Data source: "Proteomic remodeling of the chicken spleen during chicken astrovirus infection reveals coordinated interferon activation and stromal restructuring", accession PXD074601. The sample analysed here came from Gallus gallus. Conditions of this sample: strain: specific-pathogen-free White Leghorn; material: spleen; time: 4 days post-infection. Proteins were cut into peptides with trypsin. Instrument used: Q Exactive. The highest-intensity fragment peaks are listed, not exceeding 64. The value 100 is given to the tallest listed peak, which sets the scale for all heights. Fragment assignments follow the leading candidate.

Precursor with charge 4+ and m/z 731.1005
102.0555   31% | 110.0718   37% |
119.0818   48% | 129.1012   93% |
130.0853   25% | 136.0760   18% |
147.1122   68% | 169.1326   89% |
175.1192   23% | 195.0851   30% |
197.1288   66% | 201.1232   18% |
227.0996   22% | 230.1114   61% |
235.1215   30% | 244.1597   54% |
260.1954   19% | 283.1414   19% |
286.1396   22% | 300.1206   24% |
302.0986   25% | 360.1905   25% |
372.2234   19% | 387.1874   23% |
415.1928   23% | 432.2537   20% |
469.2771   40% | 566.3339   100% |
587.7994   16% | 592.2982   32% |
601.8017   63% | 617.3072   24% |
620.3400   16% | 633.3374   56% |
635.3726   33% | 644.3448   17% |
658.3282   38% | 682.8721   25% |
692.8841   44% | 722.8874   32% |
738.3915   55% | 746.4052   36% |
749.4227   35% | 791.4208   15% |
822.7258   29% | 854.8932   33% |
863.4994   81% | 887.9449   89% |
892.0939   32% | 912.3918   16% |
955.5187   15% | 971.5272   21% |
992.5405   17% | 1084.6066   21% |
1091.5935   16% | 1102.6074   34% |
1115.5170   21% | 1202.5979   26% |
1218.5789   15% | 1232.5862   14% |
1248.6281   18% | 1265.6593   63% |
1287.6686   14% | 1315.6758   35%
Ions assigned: 102.0555 immonium E; 110.0718 immonium H; 129.1012 y1-H2O; 130.0853 y1-NH3; 136.0760 immonium Y; 147.1122 y1; 230.1114 b2; 286.1396 internal LDG; 372.2234 y3; 469.2771 y4; 566.3339 y5; 635.3726 y11^2+; 692.8841 y12^2+; 749.4227 y13^2+; 822.7258 y21^3+; 971.5272 y8; 1084.6066 y9; 1115.5170 y19^2+
Putative peptide: TQEPHVEEDDDELDGKLNYKPPPQK
Confidence: 99%
Elemental formula: C126H193N33O47; Monoisotopic mass: 2920.3727 Da; Precursor error: +0.1 ppm; Share of listed intensity explained: 32%; Cleavages seen: 12 of 24; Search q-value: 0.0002; Taxon: Gallus gallus; Order taken from the database: T1-Q2, E3-P4, H5-V6, E7-E12, G15-K16, N18-K20, P23-Q24